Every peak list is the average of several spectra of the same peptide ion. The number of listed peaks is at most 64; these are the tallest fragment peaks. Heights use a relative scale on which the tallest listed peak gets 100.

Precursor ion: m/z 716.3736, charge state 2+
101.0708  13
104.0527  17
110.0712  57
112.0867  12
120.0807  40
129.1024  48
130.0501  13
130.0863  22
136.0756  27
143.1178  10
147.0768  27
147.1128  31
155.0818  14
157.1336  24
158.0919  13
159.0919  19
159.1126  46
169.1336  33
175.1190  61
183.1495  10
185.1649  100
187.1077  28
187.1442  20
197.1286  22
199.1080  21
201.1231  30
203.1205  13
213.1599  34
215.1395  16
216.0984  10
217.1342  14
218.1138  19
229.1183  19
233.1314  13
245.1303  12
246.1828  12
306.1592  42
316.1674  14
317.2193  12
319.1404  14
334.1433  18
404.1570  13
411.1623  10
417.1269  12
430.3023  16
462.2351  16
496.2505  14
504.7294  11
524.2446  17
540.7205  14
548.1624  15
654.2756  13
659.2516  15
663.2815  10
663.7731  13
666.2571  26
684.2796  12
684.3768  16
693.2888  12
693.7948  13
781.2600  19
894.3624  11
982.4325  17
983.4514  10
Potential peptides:
1. IVMDDADLELAVK | fair, 70%
2. IVMDDADIELAVK | speculative, 20%
Fragment matches for the first candidate:
104.0527	imm(M)
129.1024	y1-H2O
130.0863	y1-NH3
147.1128	y1
185.1649	a2
213.1599	b2
246.1828	y2
317.2193	y3
430.3023	y4

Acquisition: The sample is from Escherichia coli. Fragmented by HCD.